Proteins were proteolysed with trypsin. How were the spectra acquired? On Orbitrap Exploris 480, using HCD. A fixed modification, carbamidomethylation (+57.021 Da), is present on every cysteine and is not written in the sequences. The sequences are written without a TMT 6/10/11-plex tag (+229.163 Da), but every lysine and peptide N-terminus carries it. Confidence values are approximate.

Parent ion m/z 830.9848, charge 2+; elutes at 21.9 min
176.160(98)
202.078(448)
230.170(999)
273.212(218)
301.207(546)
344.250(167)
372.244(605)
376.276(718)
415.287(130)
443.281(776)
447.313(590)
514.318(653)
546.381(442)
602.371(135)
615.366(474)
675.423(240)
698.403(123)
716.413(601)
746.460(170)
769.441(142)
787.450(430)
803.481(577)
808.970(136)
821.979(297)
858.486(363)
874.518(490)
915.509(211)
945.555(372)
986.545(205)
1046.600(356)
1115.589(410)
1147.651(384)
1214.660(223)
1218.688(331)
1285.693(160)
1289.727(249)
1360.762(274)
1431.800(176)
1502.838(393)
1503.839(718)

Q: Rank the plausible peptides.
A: {"AAAATTAAGAEVAK": 0.99}

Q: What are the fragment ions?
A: [(230.17, "whole tag"), (273.21, "a1"), (301.21, "b1"), (344.25, "a2"), (372.24, "b2"), (376.28, "y1"), (415.29, "a3"), (443.28, "b3"), (447.31, "y2"), (514.32, "b4"), (546.38, "y3"), (615.37, "b5"), (675.42, "y4"), (698.40, "b6-18"), (716.41, "b6"), (746.46, "y5"), (769.44, "b7-18"), (787.45, "b7"), (803.48, "y6"), (821.98, "precursor-18(2+)"), (858.49, "b8"), (874.52, "y7"), (915.51, "b9"), (945.56, "y8"), (986.55, "b10"), (1046.60, "y9"), (1115.59, "b11"), (1147.65, "y10"), (1214.66, "b12"), (1218.69, "y11"), (1285.69, "b13"), (1289.73, "y12"), (1360.76, "y13")]

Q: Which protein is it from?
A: Uncharacterized protein (EG352_17035, A0A1Z3W817, Chryseobacterium indologenes), residues 66 to 79; the same sequence is also encoded elsewhere (other genes: 1).

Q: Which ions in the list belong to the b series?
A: b1, b2, b3, b4, b5, b6, b7, b8, b9, b10, b11, b12 and b13.

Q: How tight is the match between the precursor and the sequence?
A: Referenced to the computed m/z of 830.9853, the error is -0.7 ppm.